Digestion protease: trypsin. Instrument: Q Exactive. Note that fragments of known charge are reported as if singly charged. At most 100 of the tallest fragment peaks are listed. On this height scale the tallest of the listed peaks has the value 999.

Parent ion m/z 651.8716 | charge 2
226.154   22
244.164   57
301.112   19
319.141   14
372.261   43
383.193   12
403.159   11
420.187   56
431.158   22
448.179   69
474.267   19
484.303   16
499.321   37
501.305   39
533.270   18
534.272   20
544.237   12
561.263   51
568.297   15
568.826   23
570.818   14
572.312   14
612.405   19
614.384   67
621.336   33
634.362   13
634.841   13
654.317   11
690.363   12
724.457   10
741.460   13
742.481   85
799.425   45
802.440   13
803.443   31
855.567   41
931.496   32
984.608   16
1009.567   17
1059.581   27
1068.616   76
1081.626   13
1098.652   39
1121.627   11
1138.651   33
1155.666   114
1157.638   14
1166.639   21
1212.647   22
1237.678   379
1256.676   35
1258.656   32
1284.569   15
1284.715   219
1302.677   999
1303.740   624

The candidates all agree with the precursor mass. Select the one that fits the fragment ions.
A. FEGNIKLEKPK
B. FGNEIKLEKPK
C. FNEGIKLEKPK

Select B (FGNEIKLEKPK). b and y ions that find a matching peak: 12 for A, 15 for B and 12 for C.

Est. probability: 0.99
Explained peaks: y(2)-H2O = 226.154 | y(2) = 244.164 | internal-GNE = 301.112 | b(3) = 319.141 | y(3) = 372.261 | a(4) = 420.187 | b(4)-NH3 = 431.158 | b(4) = 448.179 | y(8)-NH3 2+ = 484.303 | internal-KLEK = 499.321 | y(4) = 501.305 | a(5) = 533.270 | b(5)-NH3 = 544.237 | b(5) = 561.263 | y(5) = 614.384 | y(6) = 742.481 | b(7) = 802.440 | y(7) = 855.567 | b(8) = 931.496 | y(8) = 984.608 | b(9) = 1059.581 | y(9)-NH3 = 1081.626 | y(9) = 1098.652 | y(10)-NH3 = 1138.651 | y(10) = 1155.666